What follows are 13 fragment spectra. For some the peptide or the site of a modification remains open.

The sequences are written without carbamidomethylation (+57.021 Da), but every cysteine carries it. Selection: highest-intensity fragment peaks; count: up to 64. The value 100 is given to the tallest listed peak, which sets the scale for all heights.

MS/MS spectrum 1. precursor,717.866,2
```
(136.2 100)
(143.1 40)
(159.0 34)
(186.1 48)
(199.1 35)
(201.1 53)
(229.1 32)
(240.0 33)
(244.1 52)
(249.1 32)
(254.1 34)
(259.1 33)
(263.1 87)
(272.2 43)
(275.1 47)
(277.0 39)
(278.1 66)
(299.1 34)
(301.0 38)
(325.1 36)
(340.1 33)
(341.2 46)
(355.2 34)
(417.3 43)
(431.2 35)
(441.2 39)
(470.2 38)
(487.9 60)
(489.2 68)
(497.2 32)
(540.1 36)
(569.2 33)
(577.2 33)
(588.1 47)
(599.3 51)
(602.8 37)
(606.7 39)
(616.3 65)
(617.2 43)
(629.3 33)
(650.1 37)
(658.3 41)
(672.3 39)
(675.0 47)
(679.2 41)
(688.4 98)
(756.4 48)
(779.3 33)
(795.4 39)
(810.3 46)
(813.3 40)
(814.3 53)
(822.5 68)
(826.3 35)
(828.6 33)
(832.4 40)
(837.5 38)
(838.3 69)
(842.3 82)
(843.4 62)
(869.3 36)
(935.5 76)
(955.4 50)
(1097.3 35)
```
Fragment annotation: nothing assigned
Candidate: none found

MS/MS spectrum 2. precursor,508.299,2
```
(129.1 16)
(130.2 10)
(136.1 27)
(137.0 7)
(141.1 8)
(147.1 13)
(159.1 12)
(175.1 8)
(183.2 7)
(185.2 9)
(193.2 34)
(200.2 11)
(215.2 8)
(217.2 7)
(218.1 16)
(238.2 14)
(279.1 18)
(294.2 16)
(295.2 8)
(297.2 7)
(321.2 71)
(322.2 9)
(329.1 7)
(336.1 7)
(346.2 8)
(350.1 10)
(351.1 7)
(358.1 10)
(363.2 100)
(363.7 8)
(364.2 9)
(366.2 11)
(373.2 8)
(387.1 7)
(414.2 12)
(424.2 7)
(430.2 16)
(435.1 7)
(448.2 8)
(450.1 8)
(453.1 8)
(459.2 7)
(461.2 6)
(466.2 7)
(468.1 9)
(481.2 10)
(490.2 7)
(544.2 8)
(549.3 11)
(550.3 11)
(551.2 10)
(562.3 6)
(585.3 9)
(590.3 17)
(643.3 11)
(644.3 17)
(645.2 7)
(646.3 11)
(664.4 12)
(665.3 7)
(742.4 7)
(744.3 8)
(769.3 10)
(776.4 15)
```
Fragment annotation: nothing assigned
Candidate: no peptide assigned

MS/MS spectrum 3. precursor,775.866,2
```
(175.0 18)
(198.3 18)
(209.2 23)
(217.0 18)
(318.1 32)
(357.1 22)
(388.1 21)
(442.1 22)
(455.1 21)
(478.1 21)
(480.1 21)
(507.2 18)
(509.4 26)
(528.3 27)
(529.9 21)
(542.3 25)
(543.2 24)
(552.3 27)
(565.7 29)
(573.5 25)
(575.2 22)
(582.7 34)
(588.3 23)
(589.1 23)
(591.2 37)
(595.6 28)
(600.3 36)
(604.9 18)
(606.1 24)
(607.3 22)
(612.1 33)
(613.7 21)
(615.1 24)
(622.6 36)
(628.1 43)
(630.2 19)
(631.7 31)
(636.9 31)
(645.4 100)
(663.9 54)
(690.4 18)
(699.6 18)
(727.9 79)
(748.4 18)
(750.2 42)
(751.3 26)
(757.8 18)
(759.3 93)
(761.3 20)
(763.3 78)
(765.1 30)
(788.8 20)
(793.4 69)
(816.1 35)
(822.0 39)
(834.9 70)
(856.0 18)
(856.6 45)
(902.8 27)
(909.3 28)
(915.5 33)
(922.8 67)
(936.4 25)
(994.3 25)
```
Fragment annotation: nothing assigned
Candidate: unidentified

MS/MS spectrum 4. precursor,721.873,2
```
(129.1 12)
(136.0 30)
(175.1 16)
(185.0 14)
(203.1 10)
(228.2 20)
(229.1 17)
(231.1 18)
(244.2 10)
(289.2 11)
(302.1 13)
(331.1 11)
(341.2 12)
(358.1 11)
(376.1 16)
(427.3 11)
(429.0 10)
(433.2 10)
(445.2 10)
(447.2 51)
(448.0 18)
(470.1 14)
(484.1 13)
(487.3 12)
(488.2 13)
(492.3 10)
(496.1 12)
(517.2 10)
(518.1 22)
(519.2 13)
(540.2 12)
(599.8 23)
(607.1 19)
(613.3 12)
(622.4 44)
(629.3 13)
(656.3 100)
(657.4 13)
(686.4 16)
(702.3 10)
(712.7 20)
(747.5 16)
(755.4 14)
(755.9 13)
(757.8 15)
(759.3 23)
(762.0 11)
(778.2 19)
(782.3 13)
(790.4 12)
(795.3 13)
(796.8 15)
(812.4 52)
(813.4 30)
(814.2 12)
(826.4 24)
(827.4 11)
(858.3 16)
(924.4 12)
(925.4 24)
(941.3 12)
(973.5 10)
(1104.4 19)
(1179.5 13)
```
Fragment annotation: nothing assigned
Candidate: unidentified

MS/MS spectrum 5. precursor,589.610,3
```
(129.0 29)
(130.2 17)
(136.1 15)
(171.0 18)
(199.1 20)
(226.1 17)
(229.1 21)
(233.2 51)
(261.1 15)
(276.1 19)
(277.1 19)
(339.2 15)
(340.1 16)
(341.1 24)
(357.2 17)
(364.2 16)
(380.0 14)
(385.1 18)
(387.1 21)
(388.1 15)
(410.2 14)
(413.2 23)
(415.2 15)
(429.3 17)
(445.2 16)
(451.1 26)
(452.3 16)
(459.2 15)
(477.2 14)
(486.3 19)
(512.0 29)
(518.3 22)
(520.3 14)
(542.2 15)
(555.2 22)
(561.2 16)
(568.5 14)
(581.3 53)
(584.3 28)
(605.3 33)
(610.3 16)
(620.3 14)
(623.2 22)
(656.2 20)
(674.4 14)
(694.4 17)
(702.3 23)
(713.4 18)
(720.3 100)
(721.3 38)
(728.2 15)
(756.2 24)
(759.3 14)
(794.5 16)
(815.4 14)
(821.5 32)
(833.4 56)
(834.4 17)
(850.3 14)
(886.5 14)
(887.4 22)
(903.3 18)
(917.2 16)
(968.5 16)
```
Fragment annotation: nothing assigned
Candidate: unidentified

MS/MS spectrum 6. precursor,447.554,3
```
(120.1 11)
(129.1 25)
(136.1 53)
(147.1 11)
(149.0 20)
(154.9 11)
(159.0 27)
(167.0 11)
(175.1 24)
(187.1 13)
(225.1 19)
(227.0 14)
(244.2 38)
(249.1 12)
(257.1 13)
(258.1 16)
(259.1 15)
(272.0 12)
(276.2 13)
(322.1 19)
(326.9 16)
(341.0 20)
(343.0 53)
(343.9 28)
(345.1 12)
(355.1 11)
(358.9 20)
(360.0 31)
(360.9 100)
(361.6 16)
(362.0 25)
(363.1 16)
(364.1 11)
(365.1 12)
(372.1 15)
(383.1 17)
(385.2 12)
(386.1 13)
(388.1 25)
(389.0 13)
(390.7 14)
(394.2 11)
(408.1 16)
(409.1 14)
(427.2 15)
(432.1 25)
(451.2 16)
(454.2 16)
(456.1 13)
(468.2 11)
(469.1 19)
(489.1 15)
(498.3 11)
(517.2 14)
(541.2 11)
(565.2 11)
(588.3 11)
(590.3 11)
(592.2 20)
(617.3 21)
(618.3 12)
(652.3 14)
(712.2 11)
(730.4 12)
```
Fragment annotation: nothing assigned
Candidate: unknown

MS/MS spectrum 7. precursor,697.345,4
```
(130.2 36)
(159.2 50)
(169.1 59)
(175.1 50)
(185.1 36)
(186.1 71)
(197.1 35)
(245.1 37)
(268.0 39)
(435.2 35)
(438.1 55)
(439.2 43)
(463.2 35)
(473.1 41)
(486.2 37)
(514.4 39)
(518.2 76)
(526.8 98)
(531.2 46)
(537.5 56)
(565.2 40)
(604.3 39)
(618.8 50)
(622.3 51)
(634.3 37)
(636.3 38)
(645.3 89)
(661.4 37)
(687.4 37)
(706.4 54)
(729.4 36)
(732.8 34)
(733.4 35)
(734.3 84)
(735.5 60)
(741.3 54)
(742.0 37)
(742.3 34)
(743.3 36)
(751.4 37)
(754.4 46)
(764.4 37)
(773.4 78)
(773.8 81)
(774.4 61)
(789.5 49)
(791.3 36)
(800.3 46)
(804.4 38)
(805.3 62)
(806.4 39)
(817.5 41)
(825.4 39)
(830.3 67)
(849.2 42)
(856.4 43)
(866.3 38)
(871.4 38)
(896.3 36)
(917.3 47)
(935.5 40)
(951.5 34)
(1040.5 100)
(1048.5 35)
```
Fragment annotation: nothing assigned
Candidate: unassigned

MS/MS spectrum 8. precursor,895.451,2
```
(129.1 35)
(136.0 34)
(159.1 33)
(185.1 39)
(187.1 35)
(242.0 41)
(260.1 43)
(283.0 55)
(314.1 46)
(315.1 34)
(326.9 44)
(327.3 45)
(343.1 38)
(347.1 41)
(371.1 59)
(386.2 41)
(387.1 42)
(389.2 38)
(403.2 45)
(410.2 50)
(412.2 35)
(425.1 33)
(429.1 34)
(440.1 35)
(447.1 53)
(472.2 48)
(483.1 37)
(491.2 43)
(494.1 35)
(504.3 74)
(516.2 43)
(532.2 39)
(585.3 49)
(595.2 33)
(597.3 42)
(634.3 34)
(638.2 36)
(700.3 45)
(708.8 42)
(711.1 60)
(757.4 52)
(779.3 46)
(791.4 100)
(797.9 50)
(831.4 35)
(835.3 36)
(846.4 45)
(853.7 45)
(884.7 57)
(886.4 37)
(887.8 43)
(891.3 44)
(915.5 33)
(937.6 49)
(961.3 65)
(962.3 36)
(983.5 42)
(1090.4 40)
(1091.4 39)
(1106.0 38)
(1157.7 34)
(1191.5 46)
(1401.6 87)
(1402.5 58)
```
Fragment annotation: nothing assigned
Candidate: no confident match

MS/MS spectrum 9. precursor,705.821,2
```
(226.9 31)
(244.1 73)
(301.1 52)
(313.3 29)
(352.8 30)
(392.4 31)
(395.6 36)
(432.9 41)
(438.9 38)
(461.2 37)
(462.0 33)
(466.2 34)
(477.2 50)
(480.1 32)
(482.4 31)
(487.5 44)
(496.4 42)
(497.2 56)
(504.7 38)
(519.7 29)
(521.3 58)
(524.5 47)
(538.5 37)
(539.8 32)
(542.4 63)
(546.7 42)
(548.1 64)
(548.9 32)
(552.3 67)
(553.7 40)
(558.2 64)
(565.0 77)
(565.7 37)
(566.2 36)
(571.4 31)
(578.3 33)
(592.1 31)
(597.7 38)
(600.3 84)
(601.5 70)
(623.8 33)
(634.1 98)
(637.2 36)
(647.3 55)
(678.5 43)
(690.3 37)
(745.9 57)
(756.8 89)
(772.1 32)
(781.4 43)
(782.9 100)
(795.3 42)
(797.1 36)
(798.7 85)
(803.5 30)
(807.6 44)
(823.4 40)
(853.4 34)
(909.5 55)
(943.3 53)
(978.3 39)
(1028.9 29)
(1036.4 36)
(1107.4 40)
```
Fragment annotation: nothing assigned
Candidate: unknown

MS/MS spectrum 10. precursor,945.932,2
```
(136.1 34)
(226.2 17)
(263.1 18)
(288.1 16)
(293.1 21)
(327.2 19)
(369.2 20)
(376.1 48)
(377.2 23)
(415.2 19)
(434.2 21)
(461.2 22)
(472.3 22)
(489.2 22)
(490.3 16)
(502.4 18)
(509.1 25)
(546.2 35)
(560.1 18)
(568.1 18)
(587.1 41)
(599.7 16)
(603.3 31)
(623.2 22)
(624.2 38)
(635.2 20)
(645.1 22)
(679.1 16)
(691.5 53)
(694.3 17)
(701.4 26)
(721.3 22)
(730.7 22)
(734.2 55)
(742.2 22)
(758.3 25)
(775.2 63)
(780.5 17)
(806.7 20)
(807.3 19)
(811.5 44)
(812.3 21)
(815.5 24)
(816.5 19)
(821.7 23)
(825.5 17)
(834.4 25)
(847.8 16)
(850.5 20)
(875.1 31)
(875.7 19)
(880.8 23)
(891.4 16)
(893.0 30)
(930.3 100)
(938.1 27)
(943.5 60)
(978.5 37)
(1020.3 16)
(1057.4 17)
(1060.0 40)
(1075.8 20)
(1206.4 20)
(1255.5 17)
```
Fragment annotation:
- 293.1: b2
- 376.1: y3
- 489.2: y4
- 701.4: y6
- 815.5: y7
- 978.5: y8
- 1255.5: y10
Candidate: YENNDNYYNVIINDK
Match probability: 85%
Bond coverage: 7 of 14 | Order not fixed by the main ion series: Y1-E2, N3-D5, N6-Y7, V10-I11, N13-K15

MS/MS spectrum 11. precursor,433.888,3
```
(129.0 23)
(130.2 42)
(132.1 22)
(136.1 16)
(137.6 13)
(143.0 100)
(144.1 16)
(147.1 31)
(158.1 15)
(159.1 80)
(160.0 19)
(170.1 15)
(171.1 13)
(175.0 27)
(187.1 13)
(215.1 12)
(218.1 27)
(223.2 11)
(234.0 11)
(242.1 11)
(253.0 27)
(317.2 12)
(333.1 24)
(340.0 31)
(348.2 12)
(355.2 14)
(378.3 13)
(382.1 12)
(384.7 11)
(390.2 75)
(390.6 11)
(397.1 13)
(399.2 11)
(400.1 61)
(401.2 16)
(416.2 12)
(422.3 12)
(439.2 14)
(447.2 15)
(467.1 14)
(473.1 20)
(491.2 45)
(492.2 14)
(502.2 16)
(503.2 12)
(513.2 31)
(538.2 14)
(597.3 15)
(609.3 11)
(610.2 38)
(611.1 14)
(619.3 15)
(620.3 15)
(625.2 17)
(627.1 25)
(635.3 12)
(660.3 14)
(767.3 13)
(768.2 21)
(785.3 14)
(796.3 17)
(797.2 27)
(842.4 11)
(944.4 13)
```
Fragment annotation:
- 143.0: a2
- 147.1: y1
- 159.1: imm W
- 218.1: y2
- 317.2: y3
- 378.3: y6++
- 390.2: b7-H2O++
- 399.2: b7++
- 797.2: b7
- 842.4: y7
Candidate: GLWTSHDWVAK
Match probability: 90%
Bond coverage: 6 of 10 | Order not fixed by the main ion series: G1-T4, H6-D7

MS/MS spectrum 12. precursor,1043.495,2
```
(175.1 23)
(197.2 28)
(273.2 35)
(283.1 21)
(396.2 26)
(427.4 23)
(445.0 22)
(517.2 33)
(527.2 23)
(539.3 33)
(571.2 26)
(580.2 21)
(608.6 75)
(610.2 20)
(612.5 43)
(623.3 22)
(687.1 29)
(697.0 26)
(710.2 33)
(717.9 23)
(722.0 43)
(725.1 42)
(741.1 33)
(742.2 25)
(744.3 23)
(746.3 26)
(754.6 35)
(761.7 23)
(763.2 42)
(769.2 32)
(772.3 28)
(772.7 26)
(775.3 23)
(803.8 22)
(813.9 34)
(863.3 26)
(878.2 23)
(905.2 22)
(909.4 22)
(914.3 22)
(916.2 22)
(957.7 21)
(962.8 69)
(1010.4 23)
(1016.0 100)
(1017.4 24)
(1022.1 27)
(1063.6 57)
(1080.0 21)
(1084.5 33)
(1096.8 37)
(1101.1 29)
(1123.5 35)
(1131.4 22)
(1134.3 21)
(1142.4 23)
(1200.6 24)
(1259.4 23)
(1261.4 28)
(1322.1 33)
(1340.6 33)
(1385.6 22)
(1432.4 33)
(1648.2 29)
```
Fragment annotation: nothing assigned
Candidate: no confident match

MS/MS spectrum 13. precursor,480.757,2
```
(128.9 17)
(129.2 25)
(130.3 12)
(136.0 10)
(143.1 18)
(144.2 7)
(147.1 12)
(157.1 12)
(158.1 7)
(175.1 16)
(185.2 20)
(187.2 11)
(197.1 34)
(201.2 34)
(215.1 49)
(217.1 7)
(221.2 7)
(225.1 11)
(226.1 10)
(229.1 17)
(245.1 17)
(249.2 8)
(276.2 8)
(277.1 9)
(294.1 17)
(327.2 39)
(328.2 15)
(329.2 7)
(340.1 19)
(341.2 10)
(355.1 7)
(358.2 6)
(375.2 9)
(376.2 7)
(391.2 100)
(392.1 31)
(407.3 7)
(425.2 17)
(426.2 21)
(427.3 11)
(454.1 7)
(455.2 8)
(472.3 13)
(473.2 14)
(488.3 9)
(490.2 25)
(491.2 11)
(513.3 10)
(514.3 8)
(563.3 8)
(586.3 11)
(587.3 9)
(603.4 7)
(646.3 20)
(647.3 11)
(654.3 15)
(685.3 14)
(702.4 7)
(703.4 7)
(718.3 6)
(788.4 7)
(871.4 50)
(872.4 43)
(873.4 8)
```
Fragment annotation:
- 147.1: y1
- 215.1: a2
- 225.1: b2-H2O
- 276.2: y2-H2O
- 277.1: y2-NH3
- 294.1: y2
- 340.1: b3-H2O
- 358.2: b3
- 391.2: y3
- 392.1: y3 13C
- 407.3: y7-H2O++
- 473.2: y4-NH3
- 490.2: y4
- 491.2: y4 13C
- 603.4: y5
- 718.3: y6
Candidate: ELDIVPM[Oxidation]K
Match probability: 98%
Bond coverage: 6 of 7 | Order not fixed by the main ion series: E1-L2

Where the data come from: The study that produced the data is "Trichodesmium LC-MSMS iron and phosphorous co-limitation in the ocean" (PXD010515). Source species: Trichodesmium erythraeum IMS101. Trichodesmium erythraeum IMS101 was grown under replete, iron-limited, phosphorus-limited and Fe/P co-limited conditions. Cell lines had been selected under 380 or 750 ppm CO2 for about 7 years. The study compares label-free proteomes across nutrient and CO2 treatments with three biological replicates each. Sample details: strain: IMS101. For digestion, trypsin was used. The mass spectrometer used for acquisition was Orbitrap Fusion. Fragment tolerance: 0.5 m/z.